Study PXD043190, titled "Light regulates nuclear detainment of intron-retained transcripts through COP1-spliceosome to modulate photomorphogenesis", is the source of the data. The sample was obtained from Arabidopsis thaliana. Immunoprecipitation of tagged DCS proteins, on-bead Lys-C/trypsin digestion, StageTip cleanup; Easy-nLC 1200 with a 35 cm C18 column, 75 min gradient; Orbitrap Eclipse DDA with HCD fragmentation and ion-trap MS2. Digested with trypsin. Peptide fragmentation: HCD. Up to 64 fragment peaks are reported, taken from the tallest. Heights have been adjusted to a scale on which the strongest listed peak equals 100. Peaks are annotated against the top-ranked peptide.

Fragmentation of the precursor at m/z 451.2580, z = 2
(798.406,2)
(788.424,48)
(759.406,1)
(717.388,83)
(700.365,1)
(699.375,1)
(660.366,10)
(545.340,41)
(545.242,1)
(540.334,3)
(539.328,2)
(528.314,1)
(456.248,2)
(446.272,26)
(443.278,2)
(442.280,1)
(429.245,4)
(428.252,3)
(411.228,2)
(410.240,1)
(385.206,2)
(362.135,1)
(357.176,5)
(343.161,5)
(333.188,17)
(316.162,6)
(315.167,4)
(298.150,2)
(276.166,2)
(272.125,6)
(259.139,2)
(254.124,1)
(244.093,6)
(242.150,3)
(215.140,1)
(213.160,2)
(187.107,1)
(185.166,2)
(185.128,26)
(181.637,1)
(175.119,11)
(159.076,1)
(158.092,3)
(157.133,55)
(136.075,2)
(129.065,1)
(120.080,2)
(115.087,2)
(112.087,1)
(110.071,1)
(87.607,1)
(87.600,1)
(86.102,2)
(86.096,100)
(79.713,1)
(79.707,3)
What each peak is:
175.119: y1
276.166: y2
333.188: y3
446.272: y4
545.340: y5
660.366: y6
717.388: y7
788.424: y8
185.128: b2
242.150: b3
357.176: b4
456.248: b5
158.092: y1-NH3
259.139: y2-NH3
316.162: y3-NH3
429.245: y4-NH3
528.314: y5-NH3
699.375: y7-H2O
700.365: y7-NH3
157.133: a2
428.252: a5
129.065: int AG
159.076: int GT
185.166: int VI-CO
213.160: int VI
244.093: int AGD
272.125: int GDV
343.161: int AGDV
385.206: int GDVI
86.096: imm(L/I)
112.087: imm(R-NH3)
Best candidate: LAGDVIGTR
Certainty: 99%
Modified residues: none
Calculated mass: 900.5029 Da
Mass error: -1.6 ppm
Intensity explained: 92%
Specificity: one end was not made by the enzyme